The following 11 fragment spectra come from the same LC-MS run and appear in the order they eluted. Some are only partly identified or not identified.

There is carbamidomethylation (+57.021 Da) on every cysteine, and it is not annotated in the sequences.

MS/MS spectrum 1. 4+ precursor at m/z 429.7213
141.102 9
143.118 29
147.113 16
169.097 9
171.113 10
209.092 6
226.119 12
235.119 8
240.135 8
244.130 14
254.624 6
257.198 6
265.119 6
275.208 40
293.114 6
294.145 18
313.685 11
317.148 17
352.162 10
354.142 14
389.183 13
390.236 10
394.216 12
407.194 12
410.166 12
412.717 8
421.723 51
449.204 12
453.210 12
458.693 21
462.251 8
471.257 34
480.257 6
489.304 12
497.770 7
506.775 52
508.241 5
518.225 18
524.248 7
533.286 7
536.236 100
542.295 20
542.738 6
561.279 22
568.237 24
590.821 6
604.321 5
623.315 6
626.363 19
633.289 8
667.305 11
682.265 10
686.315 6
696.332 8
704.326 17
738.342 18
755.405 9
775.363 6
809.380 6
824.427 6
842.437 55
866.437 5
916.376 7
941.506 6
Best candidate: DKYEPAAVSEHVDKK 99%
Calculated mass: 1714.8526 Da; Precursor mass error: +2.0 ppm; Intensity explained: 77%; Bond coverage: 13 of 14
Peak labels: internal PA-CO 141.102; internal AV-CO 143.118; y1 147.113; internal PA 169.097; internal AV 171.113; b2-H2O 226.119; internal PAA 240.135; b2 244.130; y2-H2O 257.198; internal YE-CO 265.119; y2 275.208; internal YE 293.114; y5²⁺ 313.685; b5²⁺ 317.148; internal HVD 352.162; internal SEH 354.142; b3-H2O 389.183; y3 390.236; y11³⁺ 394.216; b3 407.194; y7-H2O²⁺ 412.717; y7²⁺ 421.723; internal VSEH 453.210; y8-H2O²⁺ 462.251; y8²⁺ 471.257; internal HVDK 480.257; y4 489.304; y9-H2O²⁺ 497.770; y9²⁺ 506.775; a4 508.241; b4-H2O 518.225; y10-H2O²⁺ 533.286; b4 536.236; y10²⁺ 542.295; y11²⁺ 590.821; y5 626.363; b5 633.289; b6-H2O 686.315; b6 704.326; y6 755.405; b7 775.363; y7-H2O 824.427; y7 842.437; y8 941.506

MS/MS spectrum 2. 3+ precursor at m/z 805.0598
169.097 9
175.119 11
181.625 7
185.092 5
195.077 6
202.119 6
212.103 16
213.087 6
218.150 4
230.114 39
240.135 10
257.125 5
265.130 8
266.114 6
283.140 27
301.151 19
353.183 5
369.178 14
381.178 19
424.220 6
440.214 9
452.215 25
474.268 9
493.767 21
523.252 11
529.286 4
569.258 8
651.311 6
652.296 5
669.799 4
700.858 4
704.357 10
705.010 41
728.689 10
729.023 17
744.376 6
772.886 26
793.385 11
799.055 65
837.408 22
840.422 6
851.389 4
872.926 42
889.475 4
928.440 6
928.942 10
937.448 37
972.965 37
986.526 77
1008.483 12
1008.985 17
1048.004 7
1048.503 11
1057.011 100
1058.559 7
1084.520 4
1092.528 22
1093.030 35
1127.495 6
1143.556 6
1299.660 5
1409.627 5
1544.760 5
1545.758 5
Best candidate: QTAPAAEAEGSTNQAPGKTEGAQAK 99%
Calculated mass: 2412.1517 Da; Precursor mass error: +2.4 ppm; Intensity explained: 90%; Bond coverage: 17 of 24
Peak labels: internal AP 169.097; a2 202.119; b2-H2O 212.103; b2-NH3 213.087; y2 218.150; b2 230.114; internal APA 240.135; internal GAQ 257.125; b3-H2O 283.140; b3 301.151; internal PAAE 369.178; b4-NH3 381.178; internal PAAEA 440.214; b5-NH3 452.215; y5 474.268; y10²⁺ 493.767; b6-NH3 523.252; y11²⁺ 529.286; internal PAAEAE 569.258; b7-H2O 651.311; b7-NH3 652.296; y14²⁺ 700.858; y7 704.357; y22³⁺ 705.010; y23³⁺ 728.689; y23³⁺ M+1 729.023; y15²⁺ 744.376; y16²⁺ 772.886; precursor-H2O³⁺ 799.055; y17²⁺ 837.408; b9-H2O 851.389; y18²⁺ 872.926; y9 889.475; y19-H2O²⁺ 928.440; y19-NH3²⁺ 928.942; y19²⁺ 937.448; y20²⁺ 972.965; y10 986.526; y21²⁺ 1008.483; y21²⁺ M+1 1008.985; y22-H2O²⁺ 1048.004; y22-NH3²⁺ 1048.503; y22²⁺ 1057.011; y23²⁺ 1092.528; y23²⁺ M+1 1093.030; y13 1299.660; b15-H2O 1409.627; y16 1544.760; y16 M+1 1545.758

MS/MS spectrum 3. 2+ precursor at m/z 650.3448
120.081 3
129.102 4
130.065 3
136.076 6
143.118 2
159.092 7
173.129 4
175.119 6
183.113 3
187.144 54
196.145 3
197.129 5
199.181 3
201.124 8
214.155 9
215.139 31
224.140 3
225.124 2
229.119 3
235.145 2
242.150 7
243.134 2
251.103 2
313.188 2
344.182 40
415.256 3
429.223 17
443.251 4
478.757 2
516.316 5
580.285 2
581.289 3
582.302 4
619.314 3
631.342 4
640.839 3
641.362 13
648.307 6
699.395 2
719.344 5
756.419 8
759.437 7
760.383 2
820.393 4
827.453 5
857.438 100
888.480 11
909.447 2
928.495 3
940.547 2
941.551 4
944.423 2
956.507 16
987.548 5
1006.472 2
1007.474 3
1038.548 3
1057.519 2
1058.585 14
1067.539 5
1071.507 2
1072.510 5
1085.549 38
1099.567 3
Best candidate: TIEVPEDEIVR 99%
Calculated mass: 1298.6718 Da; Precursor mass error: +2.5 ppm; Intensity explained: 65%; Bond coverage: 7 of 10
Peak labels: y1 175.119; a2 187.144; b2-H2O 197.129; internal EV-CO 201.124; b2 215.139; internal IE-H2O 225.124; internal EV 229.119; internal IE 243.134; b3 344.182; a4 415.256; y7²⁺ 429.223; b4 443.251; y8²⁺ 478.757; y4 516.316; y5 631.342; y6 760.383; y7 857.438; y8 956.507; y9-H2O 1067.539; y9 1085.549
Probably co-isolated: QIAVETQEILR [z=2] - b2 242.150; b3 313.188; y6 759.437; y7 888.480; y8 987.548; y9 1058.585

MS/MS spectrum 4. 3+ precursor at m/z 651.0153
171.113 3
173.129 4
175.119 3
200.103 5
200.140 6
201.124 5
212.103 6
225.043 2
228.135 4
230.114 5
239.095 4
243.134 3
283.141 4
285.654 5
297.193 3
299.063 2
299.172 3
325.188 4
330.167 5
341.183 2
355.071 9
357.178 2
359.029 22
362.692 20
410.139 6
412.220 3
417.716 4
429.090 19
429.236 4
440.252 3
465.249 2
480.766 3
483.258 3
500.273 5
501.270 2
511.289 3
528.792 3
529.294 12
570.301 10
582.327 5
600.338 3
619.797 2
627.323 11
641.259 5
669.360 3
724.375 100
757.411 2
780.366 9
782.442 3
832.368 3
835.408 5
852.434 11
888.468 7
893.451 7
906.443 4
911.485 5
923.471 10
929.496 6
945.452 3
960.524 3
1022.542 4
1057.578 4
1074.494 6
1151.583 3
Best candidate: AASISAVSLEVAQPGPSGGPR 99%
Calculated mass: 1950.0171 Da; Precursor mass error: +3.6 ppm; Intensity explained: 62%; Bond coverage: 11 of 20
Peak labels: internal AV 171.113; internal SI-CO 173.129; y1 175.119; internal AQ 200.103; internal SI 201.124; b3-H2O 212.103; b3 230.114; internal LE 243.134; internal QPG 283.141; y6²⁺ 285.654; internal VAQ 299.172; b4-H2O 325.188; internal SLE 330.167; y8²⁺ 362.692; b5-H2O 412.220; y9-H2O²⁺ 417.716; internal VSLE 429.236; b6-H2O 483.258; b6 501.270; y6 570.301; b7-H2O 582.327; b7 600.338; y7 627.323; b8-H2O 669.360; y8 724.375; b9-H2O 782.442; y9-NH3 835.408; y9 852.434; y10-NH3 906.443; b10-H2O 911.485; y10 923.471; b10 929.496; y11 1022.542; y12 1151.583

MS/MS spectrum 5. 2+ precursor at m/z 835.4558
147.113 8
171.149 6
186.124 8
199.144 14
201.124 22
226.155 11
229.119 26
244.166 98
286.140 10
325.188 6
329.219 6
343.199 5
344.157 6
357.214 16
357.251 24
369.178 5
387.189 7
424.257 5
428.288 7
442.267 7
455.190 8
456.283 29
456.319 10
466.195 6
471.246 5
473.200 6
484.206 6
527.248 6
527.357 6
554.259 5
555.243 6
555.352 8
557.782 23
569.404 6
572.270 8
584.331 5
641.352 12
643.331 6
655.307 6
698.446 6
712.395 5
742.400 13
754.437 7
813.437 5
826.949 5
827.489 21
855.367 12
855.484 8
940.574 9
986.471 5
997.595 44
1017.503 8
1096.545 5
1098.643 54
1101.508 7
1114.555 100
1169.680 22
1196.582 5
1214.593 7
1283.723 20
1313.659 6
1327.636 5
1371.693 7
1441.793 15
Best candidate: VEGTNATGIEEIVIPK 99%
Calculated mass: 1668.8934 Da; Precursor mass error: +2.2 ppm; Intensity explained: 58%; Bond coverage: 14 of 15
Peak labels: y1 147.113; a2 201.124; y2-H2O 226.155; b2 229.119; y2 244.166; b3 286.140; internal ATGI 343.199; internal GTNA 344.157; y3 357.251; b4-H2O 369.178; b4 387.189; y4 456.319; internal EEIV 471.246; b5-NH3 484.206; b6-H2O 554.259; b6-NH3 555.243; y5 569.404; b6 572.270; b7-H2O 655.307; y6 698.446; y14-H2O²⁺ 712.395; precursor-NH3²⁺ 826.949; y7 827.489; y8 940.574; y9 997.595; y10 1098.643; b11 1101.508; y11 1169.680; b12-H2O 1196.582; b12 1214.593; y12 1283.723; b13 1313.659; y14 1441.793
Probably co-isolated: VVVSGLPPSGSWQDLK [z=2] - b2 199.144; b5 442.267; b6 555.352; y9 1017.503; y10 1114.555; y13 1371.693

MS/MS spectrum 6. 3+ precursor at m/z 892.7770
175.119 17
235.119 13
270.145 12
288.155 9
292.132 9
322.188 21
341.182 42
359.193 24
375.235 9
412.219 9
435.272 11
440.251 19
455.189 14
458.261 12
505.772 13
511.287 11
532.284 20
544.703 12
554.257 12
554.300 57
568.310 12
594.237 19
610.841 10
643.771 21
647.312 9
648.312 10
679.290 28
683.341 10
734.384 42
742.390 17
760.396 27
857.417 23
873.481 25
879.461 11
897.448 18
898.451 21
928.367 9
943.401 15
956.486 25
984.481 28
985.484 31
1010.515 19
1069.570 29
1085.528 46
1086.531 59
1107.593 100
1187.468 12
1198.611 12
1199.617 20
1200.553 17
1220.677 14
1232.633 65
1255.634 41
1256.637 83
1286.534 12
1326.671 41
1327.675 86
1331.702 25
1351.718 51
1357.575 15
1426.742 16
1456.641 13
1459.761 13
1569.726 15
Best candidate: MCEEHQLCVVAVLPHILDTGAAGR 99%
Calculated mass: 2675.2982 Da; Precursor mass error: +4.1 ppm; Intensity explained: 30%; Bond coverage: 13 of 23
Peak labels: y1 175.119; y10²⁺ 505.772; y6 532.284; b8²⁺ 544.703; y11²⁺ 554.300; b9²⁺ 594.237; y12²⁺ 610.841; b10²⁺ 643.771; y7 647.312; b11²⁺ 679.290; y8-H2O 742.390; y8 760.396; y9 873.481; b7 928.367; y11 1107.593; b9 1187.468; y12 1220.677; b10 1286.534; b11 1357.575; b12 1456.641; b13 1569.726
Probably co-isolated: NPDQVYLVDYGLAYR [z=2] - b4 455.189; b5 554.257; y7 857.417; y8 956.486; y9 1069.570; y10 1232.633; y11 1331.702; y12 1459.761

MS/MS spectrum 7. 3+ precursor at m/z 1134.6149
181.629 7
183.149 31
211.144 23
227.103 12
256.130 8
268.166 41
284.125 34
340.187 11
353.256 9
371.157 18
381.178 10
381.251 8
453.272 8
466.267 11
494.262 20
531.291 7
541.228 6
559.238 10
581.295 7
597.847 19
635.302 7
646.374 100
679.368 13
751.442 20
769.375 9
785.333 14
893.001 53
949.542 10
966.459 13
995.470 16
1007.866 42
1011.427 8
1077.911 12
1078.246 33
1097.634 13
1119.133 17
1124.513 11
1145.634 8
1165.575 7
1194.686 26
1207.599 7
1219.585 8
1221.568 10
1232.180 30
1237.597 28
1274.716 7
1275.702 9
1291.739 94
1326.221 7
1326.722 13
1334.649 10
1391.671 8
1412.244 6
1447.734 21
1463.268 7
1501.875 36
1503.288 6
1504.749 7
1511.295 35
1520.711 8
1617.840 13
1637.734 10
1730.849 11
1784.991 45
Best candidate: GIPLPTGDTSPEPELLPGEPLPPPKEVINGNVK 90%
Calculated mass: 3400.8130 Da; Precursor mass error: +2.9 ppm; Intensity explained: 77%; Bond coverage: 16 of 32
Peak labels: internal IP-CO 183.149; internal IP 211.144; internal PE 227.103; internal PTG 256.130; b3 268.166; internal PGE 284.125; internal PEL 340.187; a4 353.256; internal PTGD 371.157; internal PGEP 381.178; b4 381.251; internal PELL 453.272; internal PLPTG 466.267; internal PGEPL 494.262; y5 531.291; internal PTGDTS 559.238; internal PLPTGD 581.295; y11²⁺ 597.847; y12²⁺ 646.374; internal PEPELL 679.368; y14²⁺ 751.442; y17²⁺ 893.001; y18²⁺ 949.542; y31³⁺ 1077.911; y31³⁺ M+1 1078.246; y10 1097.634; y21²⁺ 1119.133; b12 1165.575; y11 1194.686; y23²⁺ 1232.180; y12-NH3 1274.716; y24²⁺ 1275.702; y12 1291.739; y25²⁺ 1326.221; y25²⁺ M+1 1326.722; b14 1391.671; y27²⁺ 1412.244; y14 1501.875; b15 1504.749; y29²⁺ 1511.295; b16 1617.840; y17 1784.991
Probably co-isolated: SIMGLEGEDEGAISMLSDNTAK [z=2] - y6 635.302; y9 966.459; y12 1207.599; y16 1637.734

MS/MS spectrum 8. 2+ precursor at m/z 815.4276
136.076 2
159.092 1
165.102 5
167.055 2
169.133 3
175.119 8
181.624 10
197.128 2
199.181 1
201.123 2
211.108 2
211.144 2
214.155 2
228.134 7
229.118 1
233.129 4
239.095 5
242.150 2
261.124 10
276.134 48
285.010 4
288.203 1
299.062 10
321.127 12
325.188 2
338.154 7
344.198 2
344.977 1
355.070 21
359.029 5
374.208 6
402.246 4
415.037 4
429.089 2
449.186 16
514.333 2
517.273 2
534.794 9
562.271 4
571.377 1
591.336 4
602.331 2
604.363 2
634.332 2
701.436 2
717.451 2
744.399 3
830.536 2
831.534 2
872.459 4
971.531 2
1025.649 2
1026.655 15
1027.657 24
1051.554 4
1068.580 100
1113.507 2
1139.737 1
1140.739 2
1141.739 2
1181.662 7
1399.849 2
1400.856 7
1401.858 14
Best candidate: (+42.01)-MFQIPVQNLDNIR 99%
Calculated mass: 1628.8345 Da; Precursor mass error: +3.8 ppm; Intensity explained: 57%; Bond coverage: 10 of 12
Peak labels: internal PV-CO 169.133; y1 175.119; internal PV 197.128; internal LD-CO 201.123; internal IP 211.144; internal QI-CO 214.155; internal VQ 228.134; internal LD 229.118; internal QI 242.150; internal FQ 276.134; y2 288.203; b2 321.127; internal PVQ 325.188; y3 402.246; b3 449.186; y4 517.273; y9²⁺ 534.794; b4 562.271; y10²⁺ 591.336; y6 744.399; y7 872.459; y8 971.531; y9-NH3 1051.554; y9 1068.580; y10 1181.662

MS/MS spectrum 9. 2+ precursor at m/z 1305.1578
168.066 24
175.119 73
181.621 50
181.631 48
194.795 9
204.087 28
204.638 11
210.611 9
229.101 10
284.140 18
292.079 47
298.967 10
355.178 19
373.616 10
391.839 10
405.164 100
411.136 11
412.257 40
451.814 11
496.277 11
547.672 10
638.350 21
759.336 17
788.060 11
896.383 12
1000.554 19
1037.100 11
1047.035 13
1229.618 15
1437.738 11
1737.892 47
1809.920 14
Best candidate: CMLLPWAPADLLDLSSSTPEPPAK 60%; or something else 40%
Peak labels: b2 292.079; internal PWA 355.178; b3 405.164; y4 412.257; y6 638.350; y14-NH3 1437.738; y17 1737.892

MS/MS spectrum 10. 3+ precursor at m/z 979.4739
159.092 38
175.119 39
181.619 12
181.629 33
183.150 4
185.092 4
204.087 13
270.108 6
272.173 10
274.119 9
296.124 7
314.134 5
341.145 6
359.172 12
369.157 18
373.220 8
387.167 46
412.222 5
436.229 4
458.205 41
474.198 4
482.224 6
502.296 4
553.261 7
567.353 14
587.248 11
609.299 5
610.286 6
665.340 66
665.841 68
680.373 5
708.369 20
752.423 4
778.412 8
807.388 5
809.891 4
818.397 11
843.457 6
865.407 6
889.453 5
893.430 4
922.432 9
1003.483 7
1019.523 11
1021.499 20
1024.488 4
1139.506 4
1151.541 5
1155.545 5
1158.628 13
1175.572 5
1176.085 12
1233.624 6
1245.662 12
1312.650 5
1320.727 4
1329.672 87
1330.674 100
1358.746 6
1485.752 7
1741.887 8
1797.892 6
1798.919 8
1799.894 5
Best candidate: (+42.01)-ASWAEPSEPAAGPSAGVPPLEDFEVLDR 90%
Calculated mass: 2935.3876 Da; Precursor mass error: +4.2 ppm; Intensity explained: 66%; Bond coverage: 10 of 27
Peak labels: immonium W 159.092; y1 175.119; internal PS 185.092; internal SW 274.119; internal EPS-H2O 296.124; internal EPS 314.134; a3 359.172; b3-H2O 369.157; b3 387.167; internal PSAGV 412.222; b4 458.205; internal SWAE 474.198; internal PSEPA 482.224; y4 502.296; internal PSEPAA 553.261; b5 587.248; y11²⁺ 665.340; y11²⁺ M+1 665.841; y6 778.412; y7 893.430; b11 1139.506; y23²⁺ 1175.572; y11-NH3 1312.650; y11 1329.672; y11 M+1 1330.674; y13 1485.752; y17 1797.892

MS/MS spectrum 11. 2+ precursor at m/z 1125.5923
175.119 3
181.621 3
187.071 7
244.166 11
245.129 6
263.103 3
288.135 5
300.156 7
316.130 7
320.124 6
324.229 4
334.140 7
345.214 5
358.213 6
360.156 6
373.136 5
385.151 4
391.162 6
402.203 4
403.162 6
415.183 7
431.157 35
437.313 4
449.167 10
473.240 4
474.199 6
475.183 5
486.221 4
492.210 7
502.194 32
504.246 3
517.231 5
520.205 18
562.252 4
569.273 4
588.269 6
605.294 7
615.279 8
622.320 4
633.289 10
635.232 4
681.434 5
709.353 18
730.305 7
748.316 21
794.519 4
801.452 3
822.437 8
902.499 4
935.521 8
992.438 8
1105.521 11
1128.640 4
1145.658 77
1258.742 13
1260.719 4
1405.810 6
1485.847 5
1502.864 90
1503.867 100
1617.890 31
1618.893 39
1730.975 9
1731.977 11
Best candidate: EGFDALDPFLPILISNYTPK 99%
Calculated mass: 2249.1620 Da; Precursor mass error: +3.6 ppm; Intensity explained: 89%; Bond coverage: 15 of 19
Peak labels: b2 187.071; y2 244.166; internal PF 245.129; internal FD 263.103; internal DAL 300.156; b3-H2O 316.130; internal GFD 320.124; internal LPI 324.229; b3 334.140; y3 345.214; internal PFL 358.213; internal DPF 360.156; internal GFDA 391.162; internal DALD 415.183; b4-H2O 431.157; internal LPIL 437.313; b4 449.167; internal LDPF 473.240; a5 492.210; b5-H2O 502.194; b5 520.205; y5-NH3 605.294; b6-H2O 615.279; y5 622.320; b6 633.289; internal PFLPIL 681.434; y6 709.353; b7-H2O 730.305; b7 748.316; y7 822.437; y8 935.521; b9 992.438; b10 1105.521; y10-NH3 1128.640; y10 1145.658; y11 1258.742; y12 1405.810; y13-NH3 1485.847; y13 1502.864; y13 M+1 1503.867; y14 1617.890; y14 M+1 1618.893; y15 1730.975; y15 M+1 1731.977

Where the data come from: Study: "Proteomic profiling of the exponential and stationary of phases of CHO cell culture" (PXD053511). The sample under study is from Cricetulus griseus. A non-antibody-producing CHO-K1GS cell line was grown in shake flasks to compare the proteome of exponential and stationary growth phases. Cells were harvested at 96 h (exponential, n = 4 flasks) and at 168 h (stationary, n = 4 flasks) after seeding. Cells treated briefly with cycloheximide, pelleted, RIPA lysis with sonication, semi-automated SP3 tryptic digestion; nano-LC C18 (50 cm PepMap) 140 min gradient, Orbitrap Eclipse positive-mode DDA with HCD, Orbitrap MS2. Proteolysis: trypsin. Acquired on Orbitrap Eclipse with HCD.